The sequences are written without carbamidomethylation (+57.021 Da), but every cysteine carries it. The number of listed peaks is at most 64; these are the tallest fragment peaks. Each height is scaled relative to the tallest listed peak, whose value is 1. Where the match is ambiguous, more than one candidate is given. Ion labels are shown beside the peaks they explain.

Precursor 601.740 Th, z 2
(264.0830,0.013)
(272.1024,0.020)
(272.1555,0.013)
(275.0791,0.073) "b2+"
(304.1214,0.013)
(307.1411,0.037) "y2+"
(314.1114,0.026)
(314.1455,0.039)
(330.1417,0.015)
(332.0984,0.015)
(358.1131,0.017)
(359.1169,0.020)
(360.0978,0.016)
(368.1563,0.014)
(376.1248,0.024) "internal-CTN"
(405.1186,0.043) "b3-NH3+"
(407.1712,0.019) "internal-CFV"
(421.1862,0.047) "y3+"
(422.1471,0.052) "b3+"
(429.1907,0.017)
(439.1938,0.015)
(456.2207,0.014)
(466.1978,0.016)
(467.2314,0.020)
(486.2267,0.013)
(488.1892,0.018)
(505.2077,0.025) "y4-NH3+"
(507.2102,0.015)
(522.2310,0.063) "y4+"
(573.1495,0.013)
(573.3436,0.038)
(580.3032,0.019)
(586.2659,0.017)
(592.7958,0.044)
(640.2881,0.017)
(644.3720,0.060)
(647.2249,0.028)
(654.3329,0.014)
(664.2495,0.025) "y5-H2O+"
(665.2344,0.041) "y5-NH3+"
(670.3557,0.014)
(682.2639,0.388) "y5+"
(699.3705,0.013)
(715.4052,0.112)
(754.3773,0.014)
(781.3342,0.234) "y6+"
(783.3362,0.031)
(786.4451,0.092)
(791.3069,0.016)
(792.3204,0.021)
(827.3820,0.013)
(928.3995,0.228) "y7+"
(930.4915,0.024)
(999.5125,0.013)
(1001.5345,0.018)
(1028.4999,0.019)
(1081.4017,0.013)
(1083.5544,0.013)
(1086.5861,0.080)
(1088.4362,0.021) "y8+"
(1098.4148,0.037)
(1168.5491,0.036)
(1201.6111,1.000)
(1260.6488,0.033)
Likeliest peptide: NCFVCTNCK (confidence 0.99)
Theoretical neutral mass: 1201.4678 Da; Bond coverage: 7 of 8; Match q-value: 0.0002; Protein match: Four and a half LIM domains 4 (Fhl4, Q8CDC8)

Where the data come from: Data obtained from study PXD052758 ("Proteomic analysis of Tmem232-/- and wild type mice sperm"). The sample was sourced from Mus musculus. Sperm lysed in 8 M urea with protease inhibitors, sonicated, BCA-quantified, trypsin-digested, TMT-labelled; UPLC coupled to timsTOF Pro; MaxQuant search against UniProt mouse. Recorded for this sample: material: sperm from caudal epididymis; time: 8 weeks old; multiplexed genotypes: Tmem232 knockout and wild type. Peptides were produced with trypsin as the protease. Mass spectrometer used: timsTOF Pro. Processing: isotope clusters collapsed and converted to charge 1; other peaks left as measured.